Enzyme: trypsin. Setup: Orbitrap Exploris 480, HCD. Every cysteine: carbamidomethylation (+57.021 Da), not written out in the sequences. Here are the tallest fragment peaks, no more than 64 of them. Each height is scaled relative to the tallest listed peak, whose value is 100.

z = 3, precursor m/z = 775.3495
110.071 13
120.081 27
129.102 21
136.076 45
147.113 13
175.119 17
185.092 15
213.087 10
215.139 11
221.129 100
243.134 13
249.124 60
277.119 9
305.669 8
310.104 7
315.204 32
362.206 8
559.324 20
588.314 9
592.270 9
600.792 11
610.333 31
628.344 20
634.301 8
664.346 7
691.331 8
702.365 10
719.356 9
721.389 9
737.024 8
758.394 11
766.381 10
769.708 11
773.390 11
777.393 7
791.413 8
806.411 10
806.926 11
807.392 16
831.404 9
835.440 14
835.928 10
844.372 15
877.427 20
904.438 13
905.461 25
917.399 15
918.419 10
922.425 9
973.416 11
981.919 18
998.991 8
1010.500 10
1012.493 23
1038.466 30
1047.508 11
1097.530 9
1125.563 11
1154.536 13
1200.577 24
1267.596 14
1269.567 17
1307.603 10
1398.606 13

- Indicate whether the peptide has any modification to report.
  Yes. To be listed: deamidation on N9.

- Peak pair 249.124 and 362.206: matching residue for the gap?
  The interval measures 113.082 and matches leucine or isoleucine (L/I), residue mass 113.084.

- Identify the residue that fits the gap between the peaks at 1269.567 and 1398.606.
  The peaks are 129.039 apart, matching glutamate (E) with residue mass 129.043.

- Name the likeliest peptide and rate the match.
  TFLEFCKEN[Deamidated]GGYTGCPFPAK
Match confidence: confident

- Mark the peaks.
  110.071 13 unassigned
120.081 27 Imm-F
129.102 21 y1-H2O
136.076 45 Imm-Y
147.113 13 y1
175.119 17 unassigned
185.092 15 unassigned
213.087 10 unassigned
215.139 11 internal-LE-CO
221.129 100 a2
243.134 13 internal-LE
249.124 60 b2
277.119 9 internal-EF
305.669 8 unassigned
310.104 7 unassigned
315.204 32 y3
362.206 8 b3
559.324 20 y5
588.314 9 unassigned
592.270 9 unassigned
600.792 11 unassigned
610.333 31 unassigned
628.344 20 unassigned
634.301 8 unassigned
664.346 7 unassigned
691.331 8 unassigned
702.365 10 unassigned
719.356 9 y6
721.389 9 unassigned
737.024 8 unassigned
758.394 11 unassigned
766.381 10 unassigned
769.708 11 unassigned
773.390 11 unassigned
777.393 7 unassigned
791.413 8 unassigned
806.411 10 unassigned
806.926 11 unassigned
807.392 16 unassigned
831.404 9 unassigned
835.440 14 unassigned
835.928 10 unassigned
844.372 15 unassigned
877.427 20 y8
904.438 13 unassigned
905.461 25 unassigned
917.399 15 y16²⁺
918.419 10 unassigned
922.425 9 unassigned
973.416 11 y17-NH3²⁺
981.919 18 y17²⁺
998.991 8 unassigned
1010.500 10 unassigned
1012.493 23 unassigned
1038.466 30 y18²⁺
1047.508 11 unassigned
1097.530 9 unassigned
1125.563 11 unassigned
1154.536 13 y11
1200.577 24 unassigned
1267.596 14 unassigned
1269.567 17 y12
1307.603 10 unassigned
1398.606 13 y13

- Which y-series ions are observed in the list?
  y1, y3, y5, y6, y8, y11, y12, y13, y16, y17 and y18.

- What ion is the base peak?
  The peak at m/z 221.129 belongs to a2, i.e. the first 2 residues (TF), charge 1+, minus CO.